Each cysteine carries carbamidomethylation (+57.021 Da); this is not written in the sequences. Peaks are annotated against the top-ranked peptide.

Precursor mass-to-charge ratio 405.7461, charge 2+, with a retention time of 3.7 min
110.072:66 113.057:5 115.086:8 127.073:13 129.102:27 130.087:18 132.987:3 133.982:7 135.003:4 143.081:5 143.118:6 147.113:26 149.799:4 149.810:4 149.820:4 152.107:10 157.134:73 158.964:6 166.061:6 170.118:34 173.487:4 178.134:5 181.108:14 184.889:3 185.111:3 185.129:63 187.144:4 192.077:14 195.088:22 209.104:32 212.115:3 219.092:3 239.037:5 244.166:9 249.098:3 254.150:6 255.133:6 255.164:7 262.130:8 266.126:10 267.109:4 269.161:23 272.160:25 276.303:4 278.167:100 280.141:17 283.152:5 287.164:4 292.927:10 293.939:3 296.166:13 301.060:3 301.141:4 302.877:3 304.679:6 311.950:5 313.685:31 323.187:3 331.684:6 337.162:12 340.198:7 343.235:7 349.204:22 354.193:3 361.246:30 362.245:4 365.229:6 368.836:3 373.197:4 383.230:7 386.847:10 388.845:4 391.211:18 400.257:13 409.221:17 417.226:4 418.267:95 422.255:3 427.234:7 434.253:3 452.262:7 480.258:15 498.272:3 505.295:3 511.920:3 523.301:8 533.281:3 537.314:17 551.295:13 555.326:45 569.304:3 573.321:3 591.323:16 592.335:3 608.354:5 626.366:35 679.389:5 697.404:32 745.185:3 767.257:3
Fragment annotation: 147.113 is y1 +K, 361.246 is y2 +K(hib), 418.267 is y3 +G, 555.326 is y4 +H, 278.167 is y4++, 626.366 is y5 +A, 313.685 is y5++, 697.404 is y6 +A, 349.204 is y6++, 185.129 is b2 +LA, 129.102 is y1-H2O, 130.087 is y1-NH3, 343.235 is y2-H2O, 400.257 is y3-H2O, 537.314 is y4-H2O, 157.134 is a2, 115.086 is int. AA-CO, 143.081 is int. AA, 181.108 is int. AH-CO, 195.088 is int. HG, 209.104 is int. AH, 244.166 is int. GK(hib)-CO, 266.126 is int. AHG, 272.160 is int. GK(hib), 280.141 is int. AAH, 337.162 is int. AAHG, 409.221 is int. HGK(hib), 480.258 is int. AHGK(hib), 110.072 is Imm-H
Sequence: LAAHGK(hib)K - fairly confident
Elemental formula: C36H63N11O10; Monoisotopic mass: 809.4759 Da; Mass error: +2.1 ppm; Bonds covered: 6 of 6; Precursor neutral mass: 809.478 Da

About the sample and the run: The sample comes from Mus musculus. Digestion was done with trypsin. Instrument = Q Exactive Plus; fragmentation = HCD.